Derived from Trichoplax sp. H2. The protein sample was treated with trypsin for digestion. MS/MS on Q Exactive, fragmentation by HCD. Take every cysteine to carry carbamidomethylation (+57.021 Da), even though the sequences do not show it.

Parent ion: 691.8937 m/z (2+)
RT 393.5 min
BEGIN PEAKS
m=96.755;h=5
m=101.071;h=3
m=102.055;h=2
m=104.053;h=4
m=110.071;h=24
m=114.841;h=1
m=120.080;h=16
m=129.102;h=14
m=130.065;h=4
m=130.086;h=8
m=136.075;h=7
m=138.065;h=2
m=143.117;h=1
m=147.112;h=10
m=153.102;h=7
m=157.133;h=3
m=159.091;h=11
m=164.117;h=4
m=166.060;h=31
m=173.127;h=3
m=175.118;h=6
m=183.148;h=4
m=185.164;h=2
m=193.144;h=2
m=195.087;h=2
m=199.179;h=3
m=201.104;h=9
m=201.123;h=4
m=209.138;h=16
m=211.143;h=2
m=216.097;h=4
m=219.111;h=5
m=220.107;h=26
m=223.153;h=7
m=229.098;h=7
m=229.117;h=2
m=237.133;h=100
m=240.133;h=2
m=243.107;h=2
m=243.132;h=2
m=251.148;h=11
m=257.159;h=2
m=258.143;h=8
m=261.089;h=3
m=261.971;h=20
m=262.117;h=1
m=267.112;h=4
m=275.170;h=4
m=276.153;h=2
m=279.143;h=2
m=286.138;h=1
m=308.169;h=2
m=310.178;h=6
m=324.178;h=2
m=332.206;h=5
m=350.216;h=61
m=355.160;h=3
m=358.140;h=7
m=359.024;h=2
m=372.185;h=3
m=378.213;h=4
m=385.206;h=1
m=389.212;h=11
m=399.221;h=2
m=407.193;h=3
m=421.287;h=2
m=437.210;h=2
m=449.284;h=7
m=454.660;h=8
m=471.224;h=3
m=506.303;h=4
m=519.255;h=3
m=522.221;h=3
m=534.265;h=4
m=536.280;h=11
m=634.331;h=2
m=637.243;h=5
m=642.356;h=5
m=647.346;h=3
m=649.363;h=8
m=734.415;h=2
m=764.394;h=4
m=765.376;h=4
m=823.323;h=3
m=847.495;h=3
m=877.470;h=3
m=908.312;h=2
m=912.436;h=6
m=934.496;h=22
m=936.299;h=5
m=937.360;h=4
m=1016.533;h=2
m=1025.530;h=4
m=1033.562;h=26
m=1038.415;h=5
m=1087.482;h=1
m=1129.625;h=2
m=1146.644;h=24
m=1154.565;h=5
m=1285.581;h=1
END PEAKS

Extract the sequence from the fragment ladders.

The precursor's neutral mass is 1381.773 Da, given m/z 691.8937 and charge 2+.

y-ion series, C-terminus onward, starting at 19.018 (water plus a proton):
y1 147.112: +128.094 = K
y2 275.170: +128.058 = Q
y3 389.212: +114.042 = N
y4 536.280: +147.068 = F
y5 649.363: +113.083 = L/I
y6 764.394: +115.031 = D
y7 877.470: +113.076 = L/I
y8 934.496: +57.026 = G
y9 1033.562: +99.066 = V
y10 1146.644: +113.082 = L/I
Last y ion to whole peptide (MH+): 236.14 = a mass that would fit H + V

b series from the N-terminal end, starting value H+ (1.007):
b2 237.133: +236.126 = a mass that would fit H + V
b3 350.216: +113.083 = L/I
b4 449.284: +99.068 = V
b5 506.303: +57.019 = G
b7 734.415: +228.112 = a mass that would fit D + L/I, or E + V, or M + P
b8 847.495: +113.080 = L/I

That gives <236.126>LVGLDLFNQK; these steps do not settle the rest. L is written for L/I.

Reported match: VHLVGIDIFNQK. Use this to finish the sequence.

VH weighs 236.127, for the gap of 236.126.
The peptide's calculated mass is 1381.772 Da.

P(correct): 99%
Interpreted peaks:
147.112: y_1
275.170: y_2
389.212: y_3
536.280: y_4
649.363: y_5
764.394: y_6
877.470: y_7
934.496: y_8
1033.562: y_9
1146.644: y_10
642.356: y_11^2
237.133: b_2
350.216: b_3
449.284: b_4
506.303: b_5
734.415: b_7
847.495: b_8
129.102: y_1-H2O
130.086: y_1-NH3
257.159: y_2-H2O
258.143: y_2-NH3
372.185: y_3-NH3
519.255: y_4-NH3
1016.533: y_9-NH3
1129.625: y_10-NH3
332.206: b_3-H2O
209.138: a_2
421.287: a_4
201.123: internal ID-CO
223.153: internal HL-CO
229.117: internal ID
243.107: internal NQ
251.148: internal HL
262.117: internal FN
286.138: internal GID
385.206: internal VGID
399.221: internal GIDI
101.071: imm Q
110.071: imm H
120.080: imm F